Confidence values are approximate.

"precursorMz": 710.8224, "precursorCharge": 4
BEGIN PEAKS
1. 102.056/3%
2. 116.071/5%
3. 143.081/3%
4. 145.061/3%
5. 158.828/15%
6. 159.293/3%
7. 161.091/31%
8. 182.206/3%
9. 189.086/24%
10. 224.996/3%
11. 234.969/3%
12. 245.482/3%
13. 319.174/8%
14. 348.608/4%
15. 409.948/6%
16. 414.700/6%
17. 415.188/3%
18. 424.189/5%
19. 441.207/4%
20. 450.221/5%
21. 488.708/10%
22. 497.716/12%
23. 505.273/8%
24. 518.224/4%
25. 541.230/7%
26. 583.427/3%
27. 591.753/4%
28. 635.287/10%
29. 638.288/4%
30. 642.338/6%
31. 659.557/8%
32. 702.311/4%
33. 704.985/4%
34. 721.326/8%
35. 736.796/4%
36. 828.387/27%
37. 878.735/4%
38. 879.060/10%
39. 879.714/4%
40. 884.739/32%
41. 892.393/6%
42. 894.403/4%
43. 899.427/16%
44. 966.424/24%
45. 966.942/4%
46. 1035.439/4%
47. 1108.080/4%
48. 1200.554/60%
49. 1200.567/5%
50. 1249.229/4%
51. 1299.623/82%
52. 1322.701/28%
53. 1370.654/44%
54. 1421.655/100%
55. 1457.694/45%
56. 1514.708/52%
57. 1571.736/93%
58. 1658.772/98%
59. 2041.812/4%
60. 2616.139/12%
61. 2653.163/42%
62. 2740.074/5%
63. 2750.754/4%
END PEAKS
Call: TSPADHGGSVGSESGGSAVDSVAGEHSVSGR (prob. 99%)
Theoretical neutral mass: 2839.2605 Da; From protein: E3 ubiquitin-protein ligase UBR4 (UBR4, Q5T4S7); Residues: 2884-2914; Protein's organism: Homo sapiens; Measured neutral mass: 2839.260 Da; Residues whose order the peaks leave open: T1-S2, P3-G11, D20-V22, S27-V28, S29-R31
Explained peaks:
mz,ion
102.056,immonium E
145.061,int GS
161.091,a2
189.086,b2
319.174,y3
414.700,y8++
441.207,y9-H2O++
450.221,y9++
505.273,y5
518.224,b12-H2O++
591.753,b13++
642.338,y6
828.387,y8
884.739,y29+++
894.403,y19++
899.427,y9
966.424,b11
1035.439,b24++
1200.554,y12
1299.623,y13
1370.654,y14
1457.694,y15
1514.708,y16
1571.736,y17
1658.772,y18

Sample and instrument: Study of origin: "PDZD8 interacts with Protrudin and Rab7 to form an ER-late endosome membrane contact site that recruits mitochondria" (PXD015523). Sampled organism(s): Homo sapiens. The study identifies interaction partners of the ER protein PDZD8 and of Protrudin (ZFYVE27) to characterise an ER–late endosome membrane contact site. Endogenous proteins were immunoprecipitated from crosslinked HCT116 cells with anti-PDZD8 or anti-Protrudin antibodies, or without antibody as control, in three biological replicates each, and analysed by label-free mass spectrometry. The sample: strain: HCT116; material: cells; treatment: DSP crosslinking; extract: immunoprecipitation, on-bead tryptic digest. Digestion protease: trypsin. The peptides were measured on Q Exactive Plus. Fragment peaks have been charge-reduced to 1+ wherever their charge could be determined.